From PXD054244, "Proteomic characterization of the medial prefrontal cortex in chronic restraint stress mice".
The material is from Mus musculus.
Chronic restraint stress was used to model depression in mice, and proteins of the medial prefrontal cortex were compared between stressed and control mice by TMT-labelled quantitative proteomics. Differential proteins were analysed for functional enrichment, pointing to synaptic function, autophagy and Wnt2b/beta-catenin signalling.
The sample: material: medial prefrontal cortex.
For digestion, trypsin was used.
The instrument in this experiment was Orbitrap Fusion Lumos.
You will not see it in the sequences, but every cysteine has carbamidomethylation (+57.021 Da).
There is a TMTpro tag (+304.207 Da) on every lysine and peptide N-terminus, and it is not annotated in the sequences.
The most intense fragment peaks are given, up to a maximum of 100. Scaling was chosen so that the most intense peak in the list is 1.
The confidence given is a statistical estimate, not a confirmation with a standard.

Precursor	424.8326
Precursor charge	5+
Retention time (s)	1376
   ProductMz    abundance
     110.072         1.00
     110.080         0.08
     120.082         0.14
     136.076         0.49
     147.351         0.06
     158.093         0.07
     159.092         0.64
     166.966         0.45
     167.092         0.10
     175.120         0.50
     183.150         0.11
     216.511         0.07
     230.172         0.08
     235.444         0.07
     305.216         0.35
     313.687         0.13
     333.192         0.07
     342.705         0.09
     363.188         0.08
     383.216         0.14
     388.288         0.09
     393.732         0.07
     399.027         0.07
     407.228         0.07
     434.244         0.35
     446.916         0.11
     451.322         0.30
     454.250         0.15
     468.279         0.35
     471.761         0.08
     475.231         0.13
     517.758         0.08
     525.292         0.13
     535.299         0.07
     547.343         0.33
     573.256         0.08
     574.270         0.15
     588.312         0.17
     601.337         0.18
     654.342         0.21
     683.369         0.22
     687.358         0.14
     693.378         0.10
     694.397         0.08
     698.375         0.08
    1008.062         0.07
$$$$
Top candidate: YWAGHDKEAAAHR
How sure: 99%
Monoisotopic mass: 2119.1209 Da
Share of listed intensity explained: 52%
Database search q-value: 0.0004
Neutral mass: 2119.127 Da
Identified fragments: immonium H = 110.072; immonium W = 159.092; y1 = 175.120; immonium Y = 136.076; intact tag = 305.216; b1 = 468.279; y6 = 654.342; y8++ = 601.337; y4 = 454.250; y3 = 383.216; y5 = 525.292; y9+++ = 446.916; b6++ = 517.758; y10++ = 698.375; y1-NH3 = 158.093